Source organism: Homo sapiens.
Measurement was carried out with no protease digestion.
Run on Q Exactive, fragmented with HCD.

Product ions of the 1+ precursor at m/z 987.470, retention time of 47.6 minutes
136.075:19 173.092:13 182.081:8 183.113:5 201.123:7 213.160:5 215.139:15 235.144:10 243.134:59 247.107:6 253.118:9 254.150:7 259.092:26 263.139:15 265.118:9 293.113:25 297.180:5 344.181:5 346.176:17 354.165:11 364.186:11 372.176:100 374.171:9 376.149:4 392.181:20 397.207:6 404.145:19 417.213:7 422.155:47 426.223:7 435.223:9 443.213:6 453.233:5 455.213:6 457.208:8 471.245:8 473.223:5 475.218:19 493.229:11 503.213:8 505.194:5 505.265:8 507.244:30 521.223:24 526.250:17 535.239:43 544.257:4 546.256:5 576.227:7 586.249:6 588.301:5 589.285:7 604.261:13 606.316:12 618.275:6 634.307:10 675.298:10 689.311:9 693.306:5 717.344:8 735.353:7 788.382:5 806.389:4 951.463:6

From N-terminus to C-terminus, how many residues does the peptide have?
Its length is 8 residues.

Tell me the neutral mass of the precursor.
The expression (m/z − 1.00728) × 1 evaluates to 986.463 Da.

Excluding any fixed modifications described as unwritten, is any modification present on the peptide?
The answer is no.

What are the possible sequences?
IEEYVTAY
Estimated probability: 99%

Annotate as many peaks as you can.
| m/z | ion |
|---|---|
| 372.176 | b3 |
| 243.134 | b2 |
| 422.155 | int. EEY |
| 535.239 | b4 |
| 507.244 | a4 |
| 521.223 | int. EEYV |
| 392.181 | int. EYV |
| 404.145 | int. EEY-18 |
| 136.075 | immonium Y |
| 346.176 | int. YVT-18 |
| 215.139 | a2 |
| 606.316 | a5 |
| 493.229 | int. EYVT |
| 364.186 | int. YVT |
| 354.165 | y3 |
| 634.307 | b5 |
| 435.223 | y4-18 |
| 253.118 | y2 |
| 374.171 | int. EYV-18 |
| 717.344 | b6-18 |
| 182.081 | y1 |
| 735.353 | b6 |
| 788.382 | b7-18 |
| 344.181 | a3 |
| 453.233 | y4 |
| 806.389 | b7 |

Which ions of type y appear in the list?
y1, y2, y3 and y4.